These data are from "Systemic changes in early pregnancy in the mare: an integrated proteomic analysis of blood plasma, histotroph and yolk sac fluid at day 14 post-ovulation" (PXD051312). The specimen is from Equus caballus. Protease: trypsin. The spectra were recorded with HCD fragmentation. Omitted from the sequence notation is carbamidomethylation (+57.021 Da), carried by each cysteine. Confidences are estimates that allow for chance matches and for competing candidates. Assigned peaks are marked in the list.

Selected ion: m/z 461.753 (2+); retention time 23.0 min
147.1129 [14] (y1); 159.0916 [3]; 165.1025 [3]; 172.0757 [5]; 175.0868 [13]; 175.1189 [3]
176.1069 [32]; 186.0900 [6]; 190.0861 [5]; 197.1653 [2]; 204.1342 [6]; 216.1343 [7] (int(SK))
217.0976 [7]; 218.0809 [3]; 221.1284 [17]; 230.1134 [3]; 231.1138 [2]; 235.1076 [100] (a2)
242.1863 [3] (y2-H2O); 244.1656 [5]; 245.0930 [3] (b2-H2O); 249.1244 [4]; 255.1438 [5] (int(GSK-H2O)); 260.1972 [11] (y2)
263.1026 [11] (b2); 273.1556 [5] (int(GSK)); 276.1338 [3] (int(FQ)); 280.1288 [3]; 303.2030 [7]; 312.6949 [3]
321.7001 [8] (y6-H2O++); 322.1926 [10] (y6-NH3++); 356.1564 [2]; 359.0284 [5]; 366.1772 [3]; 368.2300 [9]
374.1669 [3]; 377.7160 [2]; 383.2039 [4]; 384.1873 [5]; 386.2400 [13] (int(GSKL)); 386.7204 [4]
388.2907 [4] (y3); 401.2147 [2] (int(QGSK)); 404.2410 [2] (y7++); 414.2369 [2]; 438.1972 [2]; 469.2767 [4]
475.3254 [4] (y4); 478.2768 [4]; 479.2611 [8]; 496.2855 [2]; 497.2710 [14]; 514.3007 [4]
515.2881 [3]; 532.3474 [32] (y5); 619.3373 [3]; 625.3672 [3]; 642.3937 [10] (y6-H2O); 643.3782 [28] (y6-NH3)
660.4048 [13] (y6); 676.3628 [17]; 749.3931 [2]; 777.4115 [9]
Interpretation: DFQGSKLK [99%]
PTMs: none; Molecular formula: C41H67N11O13; Calculated monoisotopic mass: 921.4920 Da; Matched intensity: 54%; Protein's organism: Equus caballus; Measured neutral mass: 921.491 Da; Order not fixed by the main ion series: none